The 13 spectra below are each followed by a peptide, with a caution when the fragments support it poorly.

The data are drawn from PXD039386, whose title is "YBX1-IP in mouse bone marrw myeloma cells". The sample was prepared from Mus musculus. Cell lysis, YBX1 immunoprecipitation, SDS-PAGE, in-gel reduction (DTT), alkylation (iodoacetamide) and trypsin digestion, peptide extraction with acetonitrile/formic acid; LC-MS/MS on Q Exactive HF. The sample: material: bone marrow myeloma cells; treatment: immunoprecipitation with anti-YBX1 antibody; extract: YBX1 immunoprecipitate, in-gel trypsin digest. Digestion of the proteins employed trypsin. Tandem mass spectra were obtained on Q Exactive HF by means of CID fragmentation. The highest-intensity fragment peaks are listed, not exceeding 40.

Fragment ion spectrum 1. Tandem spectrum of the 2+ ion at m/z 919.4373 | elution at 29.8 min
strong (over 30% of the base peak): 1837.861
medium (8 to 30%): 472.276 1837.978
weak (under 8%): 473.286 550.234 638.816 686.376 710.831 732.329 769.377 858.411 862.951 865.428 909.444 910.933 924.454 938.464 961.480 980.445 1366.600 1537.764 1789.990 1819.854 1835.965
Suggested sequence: GFELDRFDGDVDPDLK
Reliability: 0.90
Not ruled out: none found
Backbone bonds with an ion: 6 of 15; Order not fixed by the main ion series: G1-D5, R6-F7, G9-D10, V11-D12, D14-K16
Labelled peaks:
- y4, 472.276
- y11^2, 638.816
- y6, 686.376
- b13^2, 732.329
- b7, 865.428
- precursor-17^2, 910.933
- b8, 980.445
- b12, 1366.600
- precursor, 1837.861

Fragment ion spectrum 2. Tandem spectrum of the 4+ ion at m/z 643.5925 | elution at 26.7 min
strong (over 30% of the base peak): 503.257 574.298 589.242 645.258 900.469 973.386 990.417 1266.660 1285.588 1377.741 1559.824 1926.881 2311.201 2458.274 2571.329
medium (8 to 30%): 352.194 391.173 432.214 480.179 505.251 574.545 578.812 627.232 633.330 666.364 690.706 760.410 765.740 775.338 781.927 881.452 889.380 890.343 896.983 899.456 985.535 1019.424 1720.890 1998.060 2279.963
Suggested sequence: IFQDKFDVSLLHTKPEVAAQER
Reliability: 0.90
Not ruled out: none found
Backbone bonds with an ion: 8 of 21; Order not fixed by the main ion series: Q3-F6, D7-L11, H12-K14, P15-V17, Q20-R22
Labelled peaks:
- y3, 432.214
- y4, 503.257
- y5, 574.298
- y11^2, 633.330
- y8-18, 881.452
- y16^2, 896.983
- y8, 899.456
- b17, 1998.060
- y20, 2311.201
- y21, 2458.274

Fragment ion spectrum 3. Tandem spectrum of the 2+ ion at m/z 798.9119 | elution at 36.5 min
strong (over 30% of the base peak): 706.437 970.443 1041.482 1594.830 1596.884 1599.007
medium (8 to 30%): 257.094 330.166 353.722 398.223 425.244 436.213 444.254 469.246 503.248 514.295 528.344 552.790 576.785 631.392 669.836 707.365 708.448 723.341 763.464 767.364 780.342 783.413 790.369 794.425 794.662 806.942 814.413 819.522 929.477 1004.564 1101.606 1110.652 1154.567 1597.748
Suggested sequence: LDTLLAC(+57.02)FNLSSSR
Reliability: 0.90
Not ruled out: none found
Backbone bonds with an ion: 5 of 13; Order not fixed by the main ion series: L1-T3, C7-L10, S11-R14
Labelled peaks:
- b3, 330.166
- b4-18, 425.244
- y4, 436.213
- y8, 970.443
- y9, 1041.482
- y10, 1154.567

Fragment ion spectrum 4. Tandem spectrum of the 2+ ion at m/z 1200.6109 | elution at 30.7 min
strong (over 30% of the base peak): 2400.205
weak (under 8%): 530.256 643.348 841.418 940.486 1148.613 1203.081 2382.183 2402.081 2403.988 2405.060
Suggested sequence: NNKGEQGLVPTDYVEILPNDGK
Reliability: 0.60
Not ruled out: another sequence or form, probability 0.40
Labelled peaks:
- y5, 530.256
- y6, 643.348
- b8, 841.418
- b9, 940.486
- precursor, 2400.205

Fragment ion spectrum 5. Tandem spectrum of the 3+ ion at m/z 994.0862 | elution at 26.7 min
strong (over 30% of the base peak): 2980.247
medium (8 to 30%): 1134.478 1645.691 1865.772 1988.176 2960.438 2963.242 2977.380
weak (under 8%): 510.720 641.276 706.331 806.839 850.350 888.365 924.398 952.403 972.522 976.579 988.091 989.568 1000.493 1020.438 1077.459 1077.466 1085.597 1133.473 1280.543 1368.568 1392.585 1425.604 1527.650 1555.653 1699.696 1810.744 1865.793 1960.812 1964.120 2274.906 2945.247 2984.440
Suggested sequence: SHYSSYYGGLGYGYGSFGGPGC(+57.02)GC(+57.02)NSIR
Reliability: 0.90
Not ruled out: none found
Backbone bonds with an ion: 11 of 27; Order not fixed by the main ion series: S1-Y7, G8-L10, G11-Y12, P20-C22, G23-R28
Labelled peaks:
- y9^2, 510.720
- y12^2, 641.276
- y6, 706.331
- b15^2, 806.839
- b16^2, 850.350
- b7, 888.365
- b18^2, 952.403
- precursor-18^3, 988.091
- y9, 1020.438
- y10, 1077.459
- y11, 1134.478
- y13, 1368.568
- b13, 1392.585
- y14, 1425.604
- a14, 1527.650
- b14, 1555.653
- y16, 1645.691
- b16, 1699.696
- y18, 1865.772
- b19, 1960.812
- b22, 2274.906
- precursor, 2980.247

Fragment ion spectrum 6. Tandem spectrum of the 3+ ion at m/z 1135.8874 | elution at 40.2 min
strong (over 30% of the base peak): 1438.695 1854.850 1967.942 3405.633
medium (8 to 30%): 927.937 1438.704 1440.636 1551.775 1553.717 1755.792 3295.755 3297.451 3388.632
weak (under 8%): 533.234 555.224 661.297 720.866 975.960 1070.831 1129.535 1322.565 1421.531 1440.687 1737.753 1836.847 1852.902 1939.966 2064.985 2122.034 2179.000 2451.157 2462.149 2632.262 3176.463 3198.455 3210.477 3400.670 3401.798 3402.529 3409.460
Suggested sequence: DNPHFENGETSIVISDVLPGGPADGLLQENDR
Reliability: 0.90
Not ruled out: none found
Backbone bonds with an ion: 12 of 31; Order not fixed by the main ion series: D1-V13, S15-D16, P22-D24, G25-L26, E29-R32
Labelled peaks:
- y4, 533.234
- y5, 661.297
- b17^2, 927.937
- b18-17^2, 975.960
- b22-18^2, 1129.535
- y14, 1438.695
- b13, 1440.636
- y15, 1551.775
- b14, 1553.717
- b16-18, 1737.753
- b16, 1755.792
- b17-18, 1836.847
- y18, 1852.902
- b17, 1854.850
- b18, 1967.942
- b19, 2064.985
- b20, 2122.034
- b21, 2179.000
- b24, 2462.149
- b26, 2632.262
- precursor, 3405.633

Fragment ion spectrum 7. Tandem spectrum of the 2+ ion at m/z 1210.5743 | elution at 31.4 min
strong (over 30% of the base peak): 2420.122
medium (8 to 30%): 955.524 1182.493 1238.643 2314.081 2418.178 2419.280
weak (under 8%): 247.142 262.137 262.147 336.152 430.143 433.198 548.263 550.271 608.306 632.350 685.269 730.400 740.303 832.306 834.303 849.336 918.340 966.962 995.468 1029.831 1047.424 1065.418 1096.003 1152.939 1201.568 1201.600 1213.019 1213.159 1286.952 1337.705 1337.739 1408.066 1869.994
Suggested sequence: EGC(+57.02)QTC(+57.02)LSFVPGEPQVVVGNDK
Reliability: 0.90
Not ruled out: none found
Backbone bonds with an ion: 7 of 21; Order not fixed by the main ion series: E1-L7, S8-F9, P11-E13, P14-Q15, G19-N20, D21-K22
Labelled peaks:
- y2, 262.137
- y4, 433.198
- internal PGEPQV, 608.306
- y7, 730.400
- b7-17, 832.306
- b7, 849.336
- b8-18, 918.340
- y9, 955.524
- b9-18, 1065.418
- b10, 1182.493
- precursor-18^2, 1201.568
- y12, 1238.643
- y13, 1337.705
- precursor, 2420.122

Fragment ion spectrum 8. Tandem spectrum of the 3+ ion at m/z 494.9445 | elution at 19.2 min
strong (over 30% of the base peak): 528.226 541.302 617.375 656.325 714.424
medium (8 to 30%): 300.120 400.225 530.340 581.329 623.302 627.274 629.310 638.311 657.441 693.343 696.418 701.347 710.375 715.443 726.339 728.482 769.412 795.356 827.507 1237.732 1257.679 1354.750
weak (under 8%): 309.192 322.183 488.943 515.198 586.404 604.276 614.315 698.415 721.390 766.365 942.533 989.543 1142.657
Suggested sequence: KPDSLDLPSLNKR
Reliability: 0.99
Not ruled out: none found
Backbone bonds with an ion: 8 of 12; Order not fixed by the main ion series: S4-L5, L10-R13
Labelled peaks:
- internal PDS, 300.120
- y5^2, 309.192
- y3-17, 400.225
- precursor-18^3, 488.943
- y4, 530.340
- b5, 541.302
- y5, 617.375
- b6-18, 638.311
- b6, 656.325
- y6-18, 696.418
- y6, 714.424
- b7, 769.412
- y7, 827.507
- y8, 942.533
- y10, 1142.657
- y11, 1257.679
- y12, 1354.750

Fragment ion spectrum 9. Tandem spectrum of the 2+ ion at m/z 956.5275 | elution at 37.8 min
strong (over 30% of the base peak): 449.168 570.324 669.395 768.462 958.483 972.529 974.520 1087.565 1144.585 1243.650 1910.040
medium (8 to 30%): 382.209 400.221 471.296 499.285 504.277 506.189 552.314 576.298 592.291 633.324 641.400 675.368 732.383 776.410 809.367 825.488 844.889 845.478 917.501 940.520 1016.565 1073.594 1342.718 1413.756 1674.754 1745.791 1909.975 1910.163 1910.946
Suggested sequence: AQSLVAVVGDPVALC(+57.02)SIGR
Reliability: 0.99
Not ruled out: none found
Backbone bonds with an ion: 9 of 18; Order not fixed by the main ion series: A1-L4, P11-V12, A13-L14, C15-R19
Labelled peaks:
- b4-18, 382.209
- b4, 400.221
- a5, 471.296
- b5, 499.285
- b6-18, 552.314
- b6, 570.324
- y5, 592.291
- a7, 641.400
- b7, 669.395
- b8, 768.462
- y7, 776.410
- b9, 825.488
- b10, 940.520
- y9, 972.529
- y10, 1087.565
- y11, 1144.585
- y12, 1243.650
- y13, 1342.718
- y14, 1413.756

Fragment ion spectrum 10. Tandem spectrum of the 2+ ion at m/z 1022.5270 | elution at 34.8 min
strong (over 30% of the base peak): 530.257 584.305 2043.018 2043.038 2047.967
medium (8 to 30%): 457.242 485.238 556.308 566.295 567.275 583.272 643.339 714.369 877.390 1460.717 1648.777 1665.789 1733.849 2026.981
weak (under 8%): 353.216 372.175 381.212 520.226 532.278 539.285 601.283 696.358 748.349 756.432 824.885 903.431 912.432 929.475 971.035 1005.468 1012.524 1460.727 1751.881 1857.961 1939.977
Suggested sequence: GEQGLVPTDYVEILPNDGK
Reliability: 0.90
Not ruled out: none found
Backbone bonds with an ion: 6 of 18; Order not fixed by the main ion series: G1-E2, Q3-L5, P7-E12, P15-K19
Labelled peaks:
- a5, 457.242
- b5, 485.238
- y5, 530.257
- a6, 556.308
- b6-18, 566.295
- b6-17, 567.275
- b6, 584.305
- y6, 643.339
- y7, 756.432
- y17^2, 929.475
- y13, 1460.727
- y17, 1857.961

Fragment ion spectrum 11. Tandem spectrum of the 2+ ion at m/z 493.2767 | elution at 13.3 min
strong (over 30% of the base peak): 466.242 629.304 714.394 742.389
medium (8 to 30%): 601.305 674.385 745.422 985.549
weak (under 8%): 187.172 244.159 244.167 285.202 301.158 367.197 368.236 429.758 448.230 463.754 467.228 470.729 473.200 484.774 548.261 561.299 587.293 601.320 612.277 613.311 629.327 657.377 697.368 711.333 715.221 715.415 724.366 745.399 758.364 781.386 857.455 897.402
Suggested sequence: RPPDYIPK
Reliability: 0.80
Not ruled out: another sequence or form, probability 0.20
Labelled peaks:
- y2, 244.167
- b4-18, 448.230
- b4, 466.242
- internal PPDY, 473.200
- b5-17, 612.277
- b5, 629.304
- y6-18, 714.394
- b6-18, 724.366
- b6, 742.389
- precursor, 985.549

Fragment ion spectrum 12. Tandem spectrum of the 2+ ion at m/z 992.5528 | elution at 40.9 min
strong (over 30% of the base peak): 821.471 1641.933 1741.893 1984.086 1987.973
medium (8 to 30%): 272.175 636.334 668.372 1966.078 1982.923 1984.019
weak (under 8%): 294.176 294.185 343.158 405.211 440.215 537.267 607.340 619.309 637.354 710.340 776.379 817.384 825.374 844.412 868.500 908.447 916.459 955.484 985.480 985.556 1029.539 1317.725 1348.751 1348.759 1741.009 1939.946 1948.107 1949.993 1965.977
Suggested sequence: QDVPPVPAALQSLPALDPR
Reliability: 0.90
Not ruled out: none found
Backbone bonds with an ion: 8 of 18; Order not fixed by the main ion series: Q1-D2, P7-Q11, S12-L13, P14-D17, P18-R19
Labelled peaks:
- y2, 272.175
- b3, 343.158
- b4, 440.215
- b5, 537.267
- b6-17, 619.309
- b6, 636.334
- y6, 668.372
- y16^2, 821.471
- y8, 868.500
- y13, 1348.759
- y16, 1641.933
- y17, 1741.009
- precursor, 1984.086

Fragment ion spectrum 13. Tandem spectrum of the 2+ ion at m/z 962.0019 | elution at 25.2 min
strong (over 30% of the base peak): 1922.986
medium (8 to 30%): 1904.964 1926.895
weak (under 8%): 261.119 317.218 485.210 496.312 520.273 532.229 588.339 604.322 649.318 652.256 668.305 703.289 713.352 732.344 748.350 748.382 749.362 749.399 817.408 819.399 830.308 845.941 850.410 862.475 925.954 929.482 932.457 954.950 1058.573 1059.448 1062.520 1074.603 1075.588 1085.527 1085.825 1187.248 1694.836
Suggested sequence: KVYEEVLNVTPNDGFAK
Reliability: 0.90
Not ruled out: none found
Backbone bonds with an ion: 5 of 16; Order not fixed by the main ion series: K1-E4, N8-T10, P11-K17
Labelled peaks:
- b4, 520.273
- b5, 649.318
- y7, 748.350
- b6, 748.382
- y10, 1062.520
- precursor, 1922.986